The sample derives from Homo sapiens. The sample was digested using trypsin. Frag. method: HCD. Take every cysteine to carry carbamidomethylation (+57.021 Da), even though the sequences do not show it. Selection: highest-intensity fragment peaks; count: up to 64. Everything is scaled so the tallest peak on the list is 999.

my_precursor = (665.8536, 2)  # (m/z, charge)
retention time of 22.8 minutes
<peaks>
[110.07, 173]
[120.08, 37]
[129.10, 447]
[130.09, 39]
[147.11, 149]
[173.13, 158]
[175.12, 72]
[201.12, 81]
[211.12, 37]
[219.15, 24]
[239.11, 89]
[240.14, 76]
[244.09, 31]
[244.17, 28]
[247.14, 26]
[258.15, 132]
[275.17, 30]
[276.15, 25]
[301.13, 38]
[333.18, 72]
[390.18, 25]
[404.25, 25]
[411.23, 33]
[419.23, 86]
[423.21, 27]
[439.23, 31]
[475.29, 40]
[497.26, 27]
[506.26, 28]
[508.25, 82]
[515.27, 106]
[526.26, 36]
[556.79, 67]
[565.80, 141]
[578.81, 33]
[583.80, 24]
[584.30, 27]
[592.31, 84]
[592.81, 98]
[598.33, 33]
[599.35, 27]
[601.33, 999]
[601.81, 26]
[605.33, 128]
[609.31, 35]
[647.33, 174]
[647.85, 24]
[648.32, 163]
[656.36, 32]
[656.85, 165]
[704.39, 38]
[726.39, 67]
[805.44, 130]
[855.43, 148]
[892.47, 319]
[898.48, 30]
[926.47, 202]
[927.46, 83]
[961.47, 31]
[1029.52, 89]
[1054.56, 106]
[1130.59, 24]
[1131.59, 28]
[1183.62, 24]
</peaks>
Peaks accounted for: y1 (147.11), y2 (276.15), y3 (333.18), y6 (605.33), y7 (704.39), y8 (805.44), y9 (892.47), y10 (1029.52), y10(2+) (515.27), y11 (1130.59), y11(2+) (565.80), b2 (201.12), b4 (439.23), b5 (526.26), b7 (726.39), b12(2+) (592.81), y1-H2O (129.10), y1-NH3 (130.09), y2-H2O (258.15), y10-H2O(2+) (506.26), y11-H2O(2+) (556.79), b5-H2O (508.25), b6-H2O (609.31), b12-H2O(2+) (583.80), a2 (173.13), a4 (411.23), parent-H2O(2+) (656.85), internal TH-CO (211.12), internal TH (239.11), immonium H (110.07), b12-H2O(2+) 13C (584.30), y11 13C (1131.59)
Likeliest peptide: SITHSTVGSKGEK (99%)
Modified residues: none
Precursor error: +2.9 ppm
Bonds covered: 9 of 12
Protein match: Histone-lysine N-methyltransferase EHMT1 (EHMT1, Q9H9B1)
Species: Homo sapiens
Measured neutral mass: 1329.693 Da
Order not shown by the fragments: S1-I2, G8-K10